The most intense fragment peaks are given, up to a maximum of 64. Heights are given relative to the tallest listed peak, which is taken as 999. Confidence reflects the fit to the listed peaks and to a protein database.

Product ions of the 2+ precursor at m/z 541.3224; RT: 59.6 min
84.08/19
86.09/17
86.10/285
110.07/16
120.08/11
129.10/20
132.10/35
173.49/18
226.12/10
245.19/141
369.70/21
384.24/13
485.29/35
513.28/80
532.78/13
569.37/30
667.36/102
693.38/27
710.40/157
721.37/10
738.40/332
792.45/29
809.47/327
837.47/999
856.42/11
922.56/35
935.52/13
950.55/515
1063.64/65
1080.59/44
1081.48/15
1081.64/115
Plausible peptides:
  RVQEPGAVLL (confidence 0.99)
Modified residues: none | Formula: C48H84N14O14 | Intensity explained: 88% | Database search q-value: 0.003 | Protein's organism: Homo sapiens | Precursor neutral mass: 1080.630 Da
Fragment annotation:
m/z 132.10: y_1
m/z 245.19: y_2
m/z 569.37: y_6
m/z 384.24: b_3
m/z 513.28: b_4
m/z 667.36: b_6
m/z 738.40: b_7
m/z 369.70: b_7++
m/z 837.47: b_8
m/z 950.55: b_9
m/z 721.37: b_7-NH3
m/z 485.29: a_4
m/z 710.40: a_7
m/z 809.47: a_8
m/z 922.56: a_9
m/z 226.12: internal-PGA
m/z 86.10: immonium L/I

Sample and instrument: This sample is of Homo sapiens origin. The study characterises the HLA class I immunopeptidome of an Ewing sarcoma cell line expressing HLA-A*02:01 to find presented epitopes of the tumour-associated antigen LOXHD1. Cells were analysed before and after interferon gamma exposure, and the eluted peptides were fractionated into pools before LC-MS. Sample conditions: run type: fraction series; strain: SK-N-MC expressing HLA-A*02:01; material: cells; health: Ewing sarcoma; treatment: untreated; extract: HLA class I peptides (bb7.2 immunoprecipitation); fraction: 2. Prep note: protease digestion skipped. The mass spectrometer used for acquisition was Orbitrap Fusion.